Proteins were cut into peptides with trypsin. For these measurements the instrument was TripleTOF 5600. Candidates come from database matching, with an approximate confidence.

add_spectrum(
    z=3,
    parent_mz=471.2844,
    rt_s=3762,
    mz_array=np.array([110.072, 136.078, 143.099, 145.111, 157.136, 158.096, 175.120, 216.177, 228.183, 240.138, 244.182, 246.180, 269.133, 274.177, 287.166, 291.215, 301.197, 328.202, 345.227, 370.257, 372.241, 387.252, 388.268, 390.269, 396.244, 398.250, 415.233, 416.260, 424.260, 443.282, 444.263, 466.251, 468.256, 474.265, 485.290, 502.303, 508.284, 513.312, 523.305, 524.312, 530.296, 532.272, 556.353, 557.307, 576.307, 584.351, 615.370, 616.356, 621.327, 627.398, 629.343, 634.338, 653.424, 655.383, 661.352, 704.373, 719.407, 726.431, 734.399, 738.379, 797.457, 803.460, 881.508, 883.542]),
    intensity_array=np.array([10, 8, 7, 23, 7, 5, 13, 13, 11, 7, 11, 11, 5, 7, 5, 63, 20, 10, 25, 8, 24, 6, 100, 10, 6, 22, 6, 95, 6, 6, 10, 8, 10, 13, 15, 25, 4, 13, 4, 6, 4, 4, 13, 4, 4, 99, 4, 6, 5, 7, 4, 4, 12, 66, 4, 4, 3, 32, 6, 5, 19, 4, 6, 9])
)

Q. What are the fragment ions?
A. 291.215 (y1 +K[+144.1021]); 388.268 (y2 +P); 502.303 (y3 +N); 244.182 (b1 +[+144.1021]-V); 345.227 (b2 +T); 416.260 (b3 +A); 513.312 (b4 +P); 584.351 (b5 +A); 655.383 (b6 +A); 726.431 (b7 +A); 797.457 (b8 +A); 370.257 (y2-H2O); 485.290 (y3-NH3); 398.250 (b3-H2O); 556.353 (a5); 145.111 (cleaved tag)

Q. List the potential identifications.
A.
#1 [+144.1021]-VTAPAAAAINPK[+144.1021] 0.99

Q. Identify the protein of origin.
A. Peptidylprolyl isomerase (DN052_02395, A0A2W1K5D3), residues 468 to 479.

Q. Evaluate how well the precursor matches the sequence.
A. Taking 471.2886 as the calculated m/z, the error equals -8.8 ppm.